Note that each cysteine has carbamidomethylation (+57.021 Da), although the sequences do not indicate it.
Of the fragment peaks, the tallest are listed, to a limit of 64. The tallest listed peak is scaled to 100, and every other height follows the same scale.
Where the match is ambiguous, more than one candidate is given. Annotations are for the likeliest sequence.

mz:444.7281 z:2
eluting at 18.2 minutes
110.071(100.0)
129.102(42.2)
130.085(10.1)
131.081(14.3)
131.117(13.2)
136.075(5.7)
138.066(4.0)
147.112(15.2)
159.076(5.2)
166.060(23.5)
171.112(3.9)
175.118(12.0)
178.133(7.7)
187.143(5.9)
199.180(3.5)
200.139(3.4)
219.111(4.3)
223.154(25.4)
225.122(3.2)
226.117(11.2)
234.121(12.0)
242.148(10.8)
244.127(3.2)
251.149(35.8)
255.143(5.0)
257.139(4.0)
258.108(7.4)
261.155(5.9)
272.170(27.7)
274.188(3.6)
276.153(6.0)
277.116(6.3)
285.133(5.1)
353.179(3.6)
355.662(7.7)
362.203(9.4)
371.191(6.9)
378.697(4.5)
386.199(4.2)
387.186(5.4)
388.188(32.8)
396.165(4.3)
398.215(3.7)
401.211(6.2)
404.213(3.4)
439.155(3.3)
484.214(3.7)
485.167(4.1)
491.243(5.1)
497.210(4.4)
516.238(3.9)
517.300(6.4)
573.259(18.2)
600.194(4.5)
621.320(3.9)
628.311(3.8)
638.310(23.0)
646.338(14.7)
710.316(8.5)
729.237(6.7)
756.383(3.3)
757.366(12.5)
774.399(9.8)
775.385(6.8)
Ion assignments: 147.11 y1 +K | 261.16 y2 +N | 362.20 y3 +T | 491.24 y4 +E | 638.31 y5 +F | 388.19 y6 2+ +H | 251.15 b2 +IH | 398.22 b3 +F | 628.31 b5 +ET | 129.10 y1-H2O | 130.09 y1-NH3 | 244.13 y2-NH3 | 757.37 y6-H2O | 223.15 a2 | 257.14 int. HF-CO | 277.12 int. FE | 285.13 int. HF | 110.07 immonium H
Putative peptide: IHFETNK - 99%
Modifications: none; Formula: C40H61N11O12; Theoretical neutral mass: 887.4501 Da; Precursor mass error: -9.5 ppm; Cleavages seen: 6 of 6; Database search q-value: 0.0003; Residues whose order the peaks leave open: none
Further peaks fit a co-eluting peptide: HLLGAEHGDEPR, charge 3, m/z 444.22; its peaks: 175.12 y1 | 272.17 y2 | 401.21 y3 | 516.24 y4 | 573.26 y5 | 710.32 y6

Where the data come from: Digestion was done with trypsin. Tandem mass spectra were obtained on Orbitrap Exploris 480 by means of HCD fragmentation.